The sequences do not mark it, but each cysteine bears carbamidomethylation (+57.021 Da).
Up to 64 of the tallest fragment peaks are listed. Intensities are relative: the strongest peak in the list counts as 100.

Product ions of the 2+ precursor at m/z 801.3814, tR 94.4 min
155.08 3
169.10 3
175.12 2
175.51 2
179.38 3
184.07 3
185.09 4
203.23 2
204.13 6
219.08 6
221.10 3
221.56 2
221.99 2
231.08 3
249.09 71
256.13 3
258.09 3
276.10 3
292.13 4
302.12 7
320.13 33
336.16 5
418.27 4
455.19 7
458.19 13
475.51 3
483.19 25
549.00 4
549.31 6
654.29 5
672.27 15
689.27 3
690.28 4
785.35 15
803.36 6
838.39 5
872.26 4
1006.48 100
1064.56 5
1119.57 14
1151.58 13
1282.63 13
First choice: M(ox)TAYLPASSDMTIGK
Probability: 99%
Monoisotopic mass: 1600.7477 Da | Bonds covered: 7 of 14 | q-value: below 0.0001 | Organism: Bdellovibrio bacteriovorus | Residues the ladder does not order: M1-T2, P6-D10, T12-I13, G14-K15
Peaks accounted for: 169.10 internal PA; 185.09 b2-CH4SO+; 204.13 y2+; 221.10 a2+; 231.08 b2-H2O+; 249.09 b2+; 256.13 b3-CH4SO+; 292.13 a3+; 302.12 b3-H2O+; 320.13 b3+; 336.16 internal TAY; 418.27 y4+; 455.19 a4+; 458.19 internal PASSD; 483.19 b4+; 549.31 y5+; 1006.48 y10+; 1119.57 y11+; 1282.63 y12+

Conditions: Proteins were proteolysed with trypsin. The technique used to fragment the peptides was HCD.